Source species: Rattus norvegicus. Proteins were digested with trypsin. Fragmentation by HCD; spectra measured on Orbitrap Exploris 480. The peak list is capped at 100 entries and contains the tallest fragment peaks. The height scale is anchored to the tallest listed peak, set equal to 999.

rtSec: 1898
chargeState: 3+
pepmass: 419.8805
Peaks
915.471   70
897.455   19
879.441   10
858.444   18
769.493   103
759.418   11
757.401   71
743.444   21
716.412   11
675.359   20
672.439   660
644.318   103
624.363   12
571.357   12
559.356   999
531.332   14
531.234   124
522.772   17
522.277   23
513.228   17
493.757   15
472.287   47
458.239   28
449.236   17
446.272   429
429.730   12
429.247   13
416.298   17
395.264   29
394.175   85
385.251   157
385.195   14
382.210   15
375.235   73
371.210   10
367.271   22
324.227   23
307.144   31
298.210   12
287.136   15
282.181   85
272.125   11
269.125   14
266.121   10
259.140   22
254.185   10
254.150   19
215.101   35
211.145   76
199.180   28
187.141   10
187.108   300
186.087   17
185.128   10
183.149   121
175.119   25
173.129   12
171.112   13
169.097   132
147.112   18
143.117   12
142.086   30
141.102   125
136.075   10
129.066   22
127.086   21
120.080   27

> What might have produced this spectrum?
DVGAGTLLHSC(cam)K
Confidence in the match: 99%
Lower-ranked matches: none in contention

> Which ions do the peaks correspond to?
187.108 is a(2), 531.234 is y(4), 644.318 is y(5), 394.175 is y(3), 757.401 is y(6), 915.471 is y(8), 215.101 is b(2), 307.144 is y(2), 458.239 is y(8)^2, 897.455 is y(8)-H2O, 147.112 is y(1), 858.444 is y(7), 449.236 is y(8)-H2O^2, 513.228 is y(4)-H2O, 186.087 is int(GAG), 287.136 is int(GAGT), 493.757 is y(9)^2, 429.730 is y(7)^2, 272.125 is b(3), 266.121 is y(4)^2